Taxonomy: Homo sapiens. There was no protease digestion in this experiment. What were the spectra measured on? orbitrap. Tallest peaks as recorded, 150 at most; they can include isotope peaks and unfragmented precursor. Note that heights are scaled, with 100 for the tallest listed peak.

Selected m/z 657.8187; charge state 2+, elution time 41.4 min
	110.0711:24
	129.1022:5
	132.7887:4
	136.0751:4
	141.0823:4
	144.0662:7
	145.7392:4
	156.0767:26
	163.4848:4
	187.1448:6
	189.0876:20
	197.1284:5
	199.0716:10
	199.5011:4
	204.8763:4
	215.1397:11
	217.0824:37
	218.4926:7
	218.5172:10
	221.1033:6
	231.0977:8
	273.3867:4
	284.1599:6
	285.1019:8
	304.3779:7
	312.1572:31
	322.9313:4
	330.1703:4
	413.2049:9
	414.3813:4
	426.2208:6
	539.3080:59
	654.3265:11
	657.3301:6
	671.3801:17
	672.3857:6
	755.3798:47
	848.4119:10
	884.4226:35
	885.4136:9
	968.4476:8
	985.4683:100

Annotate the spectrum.
immonium H at 110.0711, y1 at 156.0767, internal TI-CO at 187.1448, a2 at 189.0876, internal TI-H2O at 197.1284, b2-H2O at 199.0716, internal TI at 215.1397, b2 at 217.0824, internal TE at 231.0977, b3-H2O at 312.1572, b3 at 330.1703, b4-H2O at 413.2049, y3 at 426.2208, y4 at 539.3080, y5 at 654.3265, y6 at 755.3798, y7 at 884.4226, y8-NH3 at 968.4476, y8 at 985.4683

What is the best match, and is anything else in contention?
DTITETDLRNH (0.99)

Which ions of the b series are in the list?
b2 and b3.